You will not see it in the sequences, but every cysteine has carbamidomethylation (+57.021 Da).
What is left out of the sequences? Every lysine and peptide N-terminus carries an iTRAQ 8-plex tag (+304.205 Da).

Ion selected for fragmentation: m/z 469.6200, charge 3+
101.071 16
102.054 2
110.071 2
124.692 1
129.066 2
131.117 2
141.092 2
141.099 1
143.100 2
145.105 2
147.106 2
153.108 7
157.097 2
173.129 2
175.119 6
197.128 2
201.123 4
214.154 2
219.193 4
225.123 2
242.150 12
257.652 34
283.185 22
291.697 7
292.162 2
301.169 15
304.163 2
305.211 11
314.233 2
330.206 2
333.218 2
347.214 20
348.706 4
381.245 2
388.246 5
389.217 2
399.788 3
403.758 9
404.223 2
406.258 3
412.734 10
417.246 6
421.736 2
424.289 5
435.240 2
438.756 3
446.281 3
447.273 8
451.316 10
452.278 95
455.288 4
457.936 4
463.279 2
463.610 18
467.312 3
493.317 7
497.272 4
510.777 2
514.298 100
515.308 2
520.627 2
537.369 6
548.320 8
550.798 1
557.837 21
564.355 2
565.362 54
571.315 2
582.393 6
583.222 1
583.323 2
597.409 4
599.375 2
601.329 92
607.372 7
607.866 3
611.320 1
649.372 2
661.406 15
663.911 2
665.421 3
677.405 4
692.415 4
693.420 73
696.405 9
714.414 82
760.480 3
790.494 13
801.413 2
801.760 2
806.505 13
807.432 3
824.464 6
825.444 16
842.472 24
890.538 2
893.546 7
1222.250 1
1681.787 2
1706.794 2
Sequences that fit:
* FLQLSPLER, probability 90%
Mods: only the fixed ones | Calculated mass: 1405.8236 Da | Precursor mass error: +10.3 ppm | Bonds covered: 8 of 8 | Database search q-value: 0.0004 | Source protein: Pds-like3, phytoene desaturase-like protein (PHATRDRAFT_15806, B7GA36) | Location: 129-137 | Taxon: Phaeodactylum tricornutum
Matched peaks:
  101.071 imm(Q)
  102.054 imm(E)
  173.129 internal-LS-CO
  175.119 y1
  201.123 internal-LS
  214.154 internal-LQ-CO
  242.150 internal-LQ
  257.652 y4^2+
  292.162 y5-H2O^2+
  301.169 y5^2+
  304.163 y2
  305.211 cleaved tag
  348.706 y6-H2O^2+
  412.734 y7-H2O^2+
  417.246 y3
  421.736 y7^2+
  424.289 a1
  452.278 b1
  463.610 p-H2O^3+
  497.272 y4-NH3
  514.298 y4
  537.369 a2
  565.362 b2
  583.323 y5-H2O
  601.329 y5
  665.421 a3
  693.420 b3
  696.405 y6-H2O
  714.414 y6
  806.505 b4
  824.464 y7-H2O
  825.444 y7-NH3
  842.472 y7
  893.546 b5

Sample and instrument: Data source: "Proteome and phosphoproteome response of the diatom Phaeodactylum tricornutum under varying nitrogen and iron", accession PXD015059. The biological source of the sample is Phaeodactylum tricornutum. Conditions of this sample: material: cells. The proteins underwent trypsin digestion. The mass spectrometer was LTQ Orbitrap Velos.